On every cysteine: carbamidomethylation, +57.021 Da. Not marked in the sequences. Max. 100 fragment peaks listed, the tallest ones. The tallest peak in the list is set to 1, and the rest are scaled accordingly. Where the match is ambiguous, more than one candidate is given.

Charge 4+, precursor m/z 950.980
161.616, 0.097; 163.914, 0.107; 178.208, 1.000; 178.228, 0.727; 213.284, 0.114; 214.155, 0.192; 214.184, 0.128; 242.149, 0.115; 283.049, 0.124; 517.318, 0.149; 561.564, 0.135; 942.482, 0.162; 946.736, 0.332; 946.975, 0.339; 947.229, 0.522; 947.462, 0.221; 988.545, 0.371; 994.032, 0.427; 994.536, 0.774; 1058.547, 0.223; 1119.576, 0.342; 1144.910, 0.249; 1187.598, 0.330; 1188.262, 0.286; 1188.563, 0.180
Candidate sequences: {"QLQDMQDVGKVDAAWEPSK[GG]NTLIMGLGTQGAEKK": 0.60, "something else": 0.40}
Marked peaks: a_2 214.155; b_2 242.149; y_10 988.545; y_18(2+) 994.032; y_18(2+)+i 994.536; y_19(2+) 1058.547; y_11 1119.576

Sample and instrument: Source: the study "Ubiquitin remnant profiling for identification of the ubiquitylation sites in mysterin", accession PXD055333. Organism of origin: Homo sapiens. The sample: strain: HEK293T; material: cells; genotype: mysterin RZ finger mutant (H4509A) overexpression; extract: K-ε-GG ubiquitin remnant peptide enrichment. Cleaved with trypsin. Spectra from Orbitrap Fusion Lumos, fragmentation method HCD.